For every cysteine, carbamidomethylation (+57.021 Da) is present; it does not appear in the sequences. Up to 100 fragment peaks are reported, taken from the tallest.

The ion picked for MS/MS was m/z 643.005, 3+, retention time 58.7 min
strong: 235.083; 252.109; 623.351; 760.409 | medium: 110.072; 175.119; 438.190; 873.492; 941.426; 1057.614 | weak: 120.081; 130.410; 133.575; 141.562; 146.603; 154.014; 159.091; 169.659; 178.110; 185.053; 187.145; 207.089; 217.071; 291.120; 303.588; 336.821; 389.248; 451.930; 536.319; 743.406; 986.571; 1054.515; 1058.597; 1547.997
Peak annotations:
175.119 → y1 +R
389.248 → y3 +TI
536.319 → y4 +F
623.351 → y5 +S
760.409 → y6 +H
873.492 → y7 +L
986.571 → y8 +L
1057.614 → y9 +A
252.109 → b2 +NH
438.190 → b3 +W
941.426 → b8
1054.515 → b9 +L
235.083 → b2-NH3
110.072 → immonium H
120.081 → immonium F
159.091 → immonium W
First choice: NHWFDGLALLHSFTIR
Probability correct: 0.99
Molecular formula: C91H131N25O22
Monoisotopic mass: 1925.9901 Da
Explained intensity: 87%
Bond coverage: 10 of 15
Protein's organism: Homo sapiens
Residues the ladder does not order: N1-H2, F4-L7, T14-I15

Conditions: The sample under study is from Homo sapiens. Acquired with HCD fragmentation.